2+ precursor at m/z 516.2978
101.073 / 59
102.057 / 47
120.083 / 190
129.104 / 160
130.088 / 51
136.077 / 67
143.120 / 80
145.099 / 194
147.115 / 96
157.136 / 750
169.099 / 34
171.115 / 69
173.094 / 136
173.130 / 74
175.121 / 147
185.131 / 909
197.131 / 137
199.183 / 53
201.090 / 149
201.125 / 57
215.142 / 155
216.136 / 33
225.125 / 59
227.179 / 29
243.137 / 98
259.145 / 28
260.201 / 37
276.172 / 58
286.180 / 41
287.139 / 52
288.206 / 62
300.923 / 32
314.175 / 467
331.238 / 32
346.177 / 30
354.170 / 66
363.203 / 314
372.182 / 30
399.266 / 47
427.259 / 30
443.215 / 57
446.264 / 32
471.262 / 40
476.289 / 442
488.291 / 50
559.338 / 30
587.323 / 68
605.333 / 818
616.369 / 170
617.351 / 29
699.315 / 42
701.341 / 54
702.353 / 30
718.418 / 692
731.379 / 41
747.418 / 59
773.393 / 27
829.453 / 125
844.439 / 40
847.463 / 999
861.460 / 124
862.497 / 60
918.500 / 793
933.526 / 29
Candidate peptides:
1. IAEIELSTR, probability 0.99
Explained intensity: 75% | Cleavages seen: 8 of 8 | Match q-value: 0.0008 | Measured neutral mass: 1030.581 Da | Order taken from the database: none
Peaks accounted for: 847.463 is y7, 185.131 is b2, 605.333 is y5, 918.500 is y8, 157.136 is a2, 718.418 is y6, 314.175 is b3, 476.289 is y4, 363.203 is y3, 215.142 is internal-EI-CO, 201.090 is internal-AE, 175.121 is y1, 829.453 is y7-H2O, 243.137 is internal-EI, 173.130 is internal-LS-CO, 587.323 is y5-H2O, 354.170 is internal-EIE-H2O, 225.125 is internal-EI-H2O, 276.172 is y2, 201.125 is internal-LS, 102.057 is imm E, 399.266 is a4, 286.180 is a3, 427.259 is b4, 346.177 is y3-NH3, 372.182 is internal-EIE, 259.145 is y2-NH3
Likely co-fragmented peptide: TANMGIDALK (2+, m/z 517.28): 147.115 is y1, 173.094 is b2, 260.201 is y2, 287.139 is b3, 331.238 is y3, 446.264 is y4, 747.418 is y7, 861.460 is y8

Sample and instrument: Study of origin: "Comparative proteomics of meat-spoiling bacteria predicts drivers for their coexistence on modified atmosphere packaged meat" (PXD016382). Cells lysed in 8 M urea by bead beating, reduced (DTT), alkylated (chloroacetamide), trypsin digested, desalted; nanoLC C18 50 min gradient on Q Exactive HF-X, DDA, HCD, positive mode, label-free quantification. The sample: material: bacterial cells; medium: meat simulation medium; time: exponential growth phase. The digestion used trypsin. Fragmentation: HCD; instrument: Q Exactive HF-X.